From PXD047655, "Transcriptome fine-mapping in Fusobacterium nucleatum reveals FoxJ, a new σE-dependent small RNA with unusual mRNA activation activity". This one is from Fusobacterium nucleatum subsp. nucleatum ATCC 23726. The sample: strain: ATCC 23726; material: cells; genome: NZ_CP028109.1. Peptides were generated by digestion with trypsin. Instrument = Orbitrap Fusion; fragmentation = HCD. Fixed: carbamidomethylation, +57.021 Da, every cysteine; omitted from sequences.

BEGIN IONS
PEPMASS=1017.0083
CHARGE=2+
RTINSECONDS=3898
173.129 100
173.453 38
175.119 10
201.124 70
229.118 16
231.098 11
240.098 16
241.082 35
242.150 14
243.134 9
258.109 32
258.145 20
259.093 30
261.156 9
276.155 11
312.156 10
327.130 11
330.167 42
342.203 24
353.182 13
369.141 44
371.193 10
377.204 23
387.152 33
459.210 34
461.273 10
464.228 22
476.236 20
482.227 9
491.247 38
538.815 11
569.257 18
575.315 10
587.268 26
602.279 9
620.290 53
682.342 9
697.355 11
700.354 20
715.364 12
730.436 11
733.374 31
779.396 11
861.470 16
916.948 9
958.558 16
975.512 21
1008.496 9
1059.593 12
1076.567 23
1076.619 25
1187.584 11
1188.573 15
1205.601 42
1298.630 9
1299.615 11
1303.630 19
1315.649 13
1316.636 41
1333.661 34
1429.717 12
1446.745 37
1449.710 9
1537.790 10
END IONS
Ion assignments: 173.129: a2, 201.124: b2, 231.098: internal-ET, 240.098: internal-EQ-H2O, 241.082: internal-EE-H2O, 242.150: internal-QL, 243.134: internal-IE, 258.109: internal-EQ, 258.145: y2-H2O, 259.093: internal-EE, 276.155: y2, 312.156: b3-H2O, 330.167: b3, 353.182: internal-EQL-H2O, 369.141: internal-EEQ-H2O, 371.193: internal-EQL, 377.204: y3, 387.152: internal-EEQ, 459.210: b4, 491.247: y4, 569.257: b5-H2O, 587.268: b5, 602.279: y5-H2O, 620.290: y5, 682.342: b6-H2O, 700.354: b6, 715.364: y6-H2O, 733.374: y6, 779.396: y13-NH3^2+, 861.470: y7, 916.948: y15^2+, 975.512: y8, 1008.496: precursor-NH3^2+, 1076.567: y9, 1187.584: y10-H2O, 1188.573: y10-NH3, 1205.601: y10, 1315.649: y11-H2O, 1316.636: y11-NH3, 1333.661: y11, 1429.717: y12-NH3, 1446.745: y12
Rank 1: SIEEQLQETNKIENTEK
Probability: 0.99
Mods: none | Calculated monoisotopic mass: 2031.9960 Da | Bond coverage: 14 of 16 | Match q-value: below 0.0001 | Species: Fusobacterium nucleatum | Measured neutral mass: 2032.002 Da